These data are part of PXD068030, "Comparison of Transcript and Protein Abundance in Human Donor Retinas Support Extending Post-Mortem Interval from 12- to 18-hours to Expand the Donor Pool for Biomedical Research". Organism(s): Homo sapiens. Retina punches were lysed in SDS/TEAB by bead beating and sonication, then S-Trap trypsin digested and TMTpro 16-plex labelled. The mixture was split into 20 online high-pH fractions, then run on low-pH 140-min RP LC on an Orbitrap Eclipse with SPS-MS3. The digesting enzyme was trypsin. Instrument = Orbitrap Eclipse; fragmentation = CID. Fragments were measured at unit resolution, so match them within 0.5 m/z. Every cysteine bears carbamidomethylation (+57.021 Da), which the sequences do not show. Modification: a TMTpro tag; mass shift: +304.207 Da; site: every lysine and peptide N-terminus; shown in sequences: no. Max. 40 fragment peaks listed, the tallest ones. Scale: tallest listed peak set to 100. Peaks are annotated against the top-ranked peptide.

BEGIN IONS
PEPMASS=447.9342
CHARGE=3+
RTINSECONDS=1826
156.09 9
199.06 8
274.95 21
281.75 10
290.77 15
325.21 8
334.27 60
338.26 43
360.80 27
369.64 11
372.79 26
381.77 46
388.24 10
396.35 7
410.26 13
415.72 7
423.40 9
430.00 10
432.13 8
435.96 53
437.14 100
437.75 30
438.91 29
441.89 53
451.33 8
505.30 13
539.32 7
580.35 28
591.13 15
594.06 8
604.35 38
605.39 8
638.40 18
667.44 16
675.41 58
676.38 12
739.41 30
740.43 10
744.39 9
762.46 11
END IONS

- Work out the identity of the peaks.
  y1 +K at 451.33, y2 +E at 580.35, y2(2+) at 290.77, y3 +S at 667.44, y3(2+) at 334.27, y4(2+) +A at 369.64, b2 +AE at 505.30, b3 +V at 604.35, b4 +A at 675.41, b4(2+) at 338.26, b5 +S at 762.46, b5(2+) at 381.77, y3-H2O(2+) at 325.21, y4-H2O(2+) at 360.80, y5-H2O(2+) at 410.26, b5-H2O at 744.39, b5-H2O(2+) at 372.79, b6-H2O(2+) at 437.14, p-H2O(3+) at 441.89, b3 isotope at 605.39, b4 isotope at 676.38

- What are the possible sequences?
  AEVASEK
Confidence in the match: confident, 98%

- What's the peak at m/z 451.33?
  For m/z 451.33, the assignment is y1: the last residue (K), charge 1+.

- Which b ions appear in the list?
  b2, b3, b4 and b5.

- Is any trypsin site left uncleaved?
  None were missed.